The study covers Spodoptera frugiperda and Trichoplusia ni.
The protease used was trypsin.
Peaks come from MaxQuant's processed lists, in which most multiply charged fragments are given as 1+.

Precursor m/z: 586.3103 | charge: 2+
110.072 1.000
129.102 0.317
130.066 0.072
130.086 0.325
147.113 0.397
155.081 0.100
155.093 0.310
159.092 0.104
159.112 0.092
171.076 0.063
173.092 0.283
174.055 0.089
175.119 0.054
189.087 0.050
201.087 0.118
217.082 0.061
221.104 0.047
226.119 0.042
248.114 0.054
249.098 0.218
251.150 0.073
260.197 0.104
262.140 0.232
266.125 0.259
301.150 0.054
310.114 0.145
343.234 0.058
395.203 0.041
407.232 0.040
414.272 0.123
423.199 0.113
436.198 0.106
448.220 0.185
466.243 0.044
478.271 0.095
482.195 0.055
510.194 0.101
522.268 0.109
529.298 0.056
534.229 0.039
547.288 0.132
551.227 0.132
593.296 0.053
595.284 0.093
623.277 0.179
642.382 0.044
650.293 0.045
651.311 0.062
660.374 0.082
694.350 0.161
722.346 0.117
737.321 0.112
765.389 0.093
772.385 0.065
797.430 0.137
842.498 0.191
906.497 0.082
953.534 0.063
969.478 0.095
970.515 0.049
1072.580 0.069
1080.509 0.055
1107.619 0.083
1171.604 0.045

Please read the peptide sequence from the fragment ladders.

From precursor m/z 586.3103 and charge 2+, the neutral mass comes to 1170.606 Da.

y series, read from the C-terminus, starting from water plus a proton (19.018):
y1 147.113: +128.095 = K
y2 260.197: +113.084 = L/I
y3 407.232: +147.035 = M(+15.99)
y4 478.271: +71.039 = A
y5 593.296: +115.025 = D
y 906.497: +313.201 = a gap that this step does not resolve
From the last y ion up to MH+: 265.12 = a gap (could be H + Q, in either order)

The b series is read from the N-terminus and starts from a proton (1.007):
b2 266.125: +265.118 = a gap (could be H + Q, in either order)
b4 466.243: +200.118 = a gap (could be L/I + S, or T + V, in either order)
b6 694.350: +228.107 = a gap (could be D + L/I, or E + V, or M + P, in either order)
b7 765.389: +71.039 = A
Whole peptide (MH+, less water) minus the last b ion: 388.21 = a gap that this step does not resolve

b 466.243 plus y 593.296 differs from the neutral mass plus two protons by 113.08 = L/I

So far the sequence reads (265.118 Da)(200.118 Da)LDAM[+15.9949]LK, with masses in place of the unread parts. Mass does not tell L from I, so L stands for either.

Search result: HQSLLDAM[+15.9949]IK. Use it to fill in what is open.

HQ accounts for the 265.118 gap (calc. 265.117).
SL accounts for the 200.118 gap (calc. 200.116).
The peptide's calculated mass is 1170.607 Da.

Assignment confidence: 0.99
Annotated peaks:
m/z 110.072: H immonium
m/z 129.102: y_1-18
m/z 130.086: y_1-17
m/z 147.113: y_1
m/z 248.114: b_2-18
m/z 249.098: b_2-17
m/z 260.197: y_2
m/z 266.125: b_2
m/z 343.234: y_3-64
m/z 407.232: y_3
m/z 414.272: y_4-64
m/z 466.243: b_4
m/z 478.271: y_4
m/z 529.298: y_5-64
m/z 593.296: y_5
m/z 642.382: y_6-64
m/z 694.350: b_6
m/z 765.389: b_7
m/z 842.498: y_8-64
m/z 906.497: y_8